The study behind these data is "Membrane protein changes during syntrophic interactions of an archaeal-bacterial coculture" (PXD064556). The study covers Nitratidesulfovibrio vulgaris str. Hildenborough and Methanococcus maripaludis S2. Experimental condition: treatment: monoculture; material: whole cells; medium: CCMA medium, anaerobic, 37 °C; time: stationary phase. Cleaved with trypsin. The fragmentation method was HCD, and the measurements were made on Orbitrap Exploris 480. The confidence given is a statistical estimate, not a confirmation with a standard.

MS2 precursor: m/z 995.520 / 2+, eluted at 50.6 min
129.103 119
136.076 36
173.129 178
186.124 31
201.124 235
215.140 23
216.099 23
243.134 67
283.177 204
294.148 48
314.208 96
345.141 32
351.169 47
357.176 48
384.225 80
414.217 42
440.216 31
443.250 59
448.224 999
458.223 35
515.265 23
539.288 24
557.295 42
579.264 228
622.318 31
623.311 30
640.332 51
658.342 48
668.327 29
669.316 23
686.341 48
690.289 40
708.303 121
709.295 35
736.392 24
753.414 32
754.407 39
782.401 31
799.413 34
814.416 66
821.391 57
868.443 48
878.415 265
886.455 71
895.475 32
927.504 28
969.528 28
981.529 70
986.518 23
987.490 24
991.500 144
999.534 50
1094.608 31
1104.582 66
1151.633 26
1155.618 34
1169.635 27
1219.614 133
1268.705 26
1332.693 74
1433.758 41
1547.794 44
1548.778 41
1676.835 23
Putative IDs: {"TVLENTLDLLGIEMPGKM[+15.9949]": "99%"}
Modified residues: oxidation on M18
Formula: C86H148N20O29S2
Intensity explained: 87%
Backbone bonds with an ion: 15 of 17
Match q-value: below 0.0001
Neutral mass: 1989.025 Da
Ions assigned:
* 173.13 = a2
* 186.12 = int GK
* 201.12 = b2
* 215.14 = int TL
* 216.10 = int NT
* 243.13 = int LE
* 283.18 = int PGK
* 294.15 = y2
* 314.21 = b3
* 345.14 = int ENT
* 351.17 = y3
* 357.18 = int LEN
* 384.23 = y4-CH4SO
* 414.22 = int MPGK
* 443.25 = b4
* 448.22 = y4
* 458.22 = int LENT
* 515.27 = y5-CH4SO
* 539.29 = b5-H2O
* 557.30 = b5
* 579.26 = y5
* 640.33 = b6-H2O
* 658.34 = b6
* 690.29 = y6-H2O
* 708.30 = y6
* 753.41 = b7-H2O
* 754.41 = b7-NH3
* 814.42 = y8-CH4SO
* 821.39 = y7
* 868.44 = b8-H2O
* 878.42 = y8
* 886.46 = b8
* 927.50 = y9-CH4SO
* 981.53 = b9-H2O
* 986.52 = precursor-H2O^2+
* 991.50 = y9
* 999.53 = b9
* 1094.61 = b10-H2O
* 1104.58 = y10
* 1151.63 = b11-H2O
* 1155.62 = y11-CH4SO
* 1169.64 = b11
* 1219.61 = y11
* 1332.69 = y12
* 1433.76 = y13
* 1547.79 = y14
* 1676.84 = y15